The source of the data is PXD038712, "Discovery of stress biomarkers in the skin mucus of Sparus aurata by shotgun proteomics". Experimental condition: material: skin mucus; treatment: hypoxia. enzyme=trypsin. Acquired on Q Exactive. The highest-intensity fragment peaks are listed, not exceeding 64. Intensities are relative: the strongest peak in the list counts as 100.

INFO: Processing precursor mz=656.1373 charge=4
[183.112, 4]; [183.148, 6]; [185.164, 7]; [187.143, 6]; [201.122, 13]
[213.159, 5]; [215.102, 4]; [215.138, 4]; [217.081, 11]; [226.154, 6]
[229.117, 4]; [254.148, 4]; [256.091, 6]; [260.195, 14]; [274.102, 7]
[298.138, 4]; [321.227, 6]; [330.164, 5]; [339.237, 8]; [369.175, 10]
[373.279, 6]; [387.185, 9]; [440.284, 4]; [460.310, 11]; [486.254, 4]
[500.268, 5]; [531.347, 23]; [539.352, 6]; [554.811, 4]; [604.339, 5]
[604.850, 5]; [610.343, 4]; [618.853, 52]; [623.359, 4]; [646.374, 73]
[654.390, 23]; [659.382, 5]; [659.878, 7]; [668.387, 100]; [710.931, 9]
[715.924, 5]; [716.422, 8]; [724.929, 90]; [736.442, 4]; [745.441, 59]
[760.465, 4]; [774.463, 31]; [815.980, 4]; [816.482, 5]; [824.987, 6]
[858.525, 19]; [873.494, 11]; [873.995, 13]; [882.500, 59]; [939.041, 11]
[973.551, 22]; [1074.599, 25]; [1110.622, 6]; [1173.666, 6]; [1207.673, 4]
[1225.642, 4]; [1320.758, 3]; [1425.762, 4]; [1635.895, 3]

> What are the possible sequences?
KPITVQGLRDQVLVTDLVDASLLK (confidence 99%)

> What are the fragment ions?
183.112 is int(TV-H2O) | 185.164 is int(VL-CO) | 187.143 is y3^2 | 201.122 is int(TV) | 213.159 is int(VL) | 215.102 is int(VD) | 215.138 is int(IT) | 217.081 is int(TD) | 226.154 is b2 | 229.117 is int(DL) | 256.091 is int(DAS-H2O) | 260.195 is y2 | 274.102 is int(DAS) | 321.227 is b3-H2O | 330.164 is int(TDL) | 339.237 is b3 | 373.279 is y3 | 387.185 is int(DASL) | 440.284 is b4 | 460.310 is y4 | 531.347 is y5 | 539.352 is b5 | 610.343 is b11-NH3^2 | 618.853 is b11^2 | 646.374 is y6 | 659.382 is b18^3 | 659.878 is b12-NH3^2 | 668.387 is b12^2 | 715.924 is b13-H2O^2 | 716.422 is b13-NH3^2 | 724.929 is b13^2 | 745.441 is y7 | 774.463 is b14^2 | 815.980 is b15-H2O^2 | 816.482 is b15-H2O^2 13C | 824.987 is b15^2 | 858.525 is y8 | 873.494 is b16-H2O^2 | 873.995 is b16-NH3^2 | 882.500 is b16^2 | 939.041 is b17^2 | 973.551 is y9 | 1074.599 is y10 | 1173.666 is y11

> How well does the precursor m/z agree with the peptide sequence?
With a calculated m/z of 656.1364, the error comes to +1.4 ppm.